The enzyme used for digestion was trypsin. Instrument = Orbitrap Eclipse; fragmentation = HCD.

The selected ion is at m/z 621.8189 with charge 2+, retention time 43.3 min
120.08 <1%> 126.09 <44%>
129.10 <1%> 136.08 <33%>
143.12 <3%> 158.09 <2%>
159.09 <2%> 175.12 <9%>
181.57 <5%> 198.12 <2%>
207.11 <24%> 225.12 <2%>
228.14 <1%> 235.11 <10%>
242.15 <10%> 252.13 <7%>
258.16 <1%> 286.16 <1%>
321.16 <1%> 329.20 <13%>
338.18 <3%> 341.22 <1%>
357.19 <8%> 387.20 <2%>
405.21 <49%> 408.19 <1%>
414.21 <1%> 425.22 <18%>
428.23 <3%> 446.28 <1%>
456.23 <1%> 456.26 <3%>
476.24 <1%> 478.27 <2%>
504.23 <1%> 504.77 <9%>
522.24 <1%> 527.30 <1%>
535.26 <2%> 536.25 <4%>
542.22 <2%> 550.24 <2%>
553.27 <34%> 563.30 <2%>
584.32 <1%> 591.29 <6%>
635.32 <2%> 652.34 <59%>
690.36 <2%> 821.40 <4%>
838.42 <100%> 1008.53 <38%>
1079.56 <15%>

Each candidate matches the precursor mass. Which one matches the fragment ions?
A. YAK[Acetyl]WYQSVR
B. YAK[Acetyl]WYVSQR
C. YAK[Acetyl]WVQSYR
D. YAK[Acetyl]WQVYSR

Selected: C, YAK[Acetyl]WVQSYR.

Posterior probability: 99%
Assigned peaks: y1 at 175.12 | y2 at 338.18 | y3 at 425.22 | y4 at 553.27 | y5 at 652.34 | y6 at 838.42 | y7 at 1008.53 | y7^2 at 504.77 | y8 at 1079.56 | b2 at 235.11 | b3 at 405.21 | b4 at 591.29 | b5 at 690.36 | y1-17 at 158.09 | y2-17 at 321.16 | y3-17 at 408.19 | y4-18 at 535.26 | y4-17 at 536.25 | y5-17 at 635.32 | y6-17 at 821.40 | b3-18 at 387.20 | a2 at 207.11 | a4 at 563.30 | internal-VQ at 228.14 | internal-AK[Acetyl] at 242.15 | internal-WV-28 at 258.16 | internal-WV at 286.16 | internal-K[Acetyl]W-28 at 329.20 | internal-K[Acetyl]W at 357.19 | internal-WVQ at 414.21 | internal-AK[Acetyl]W at 428.23 | internal-K[Acetyl]WV at 456.26 | internal-AK[Acetyl]WV at 527.30 | internal-K[Acetyl]WVQ at 584.32 | imm. K(ac)-17 at 126.09 | imm. Y at 136.08 | imm. K(ac) at 143.12 | imm. W at 159.09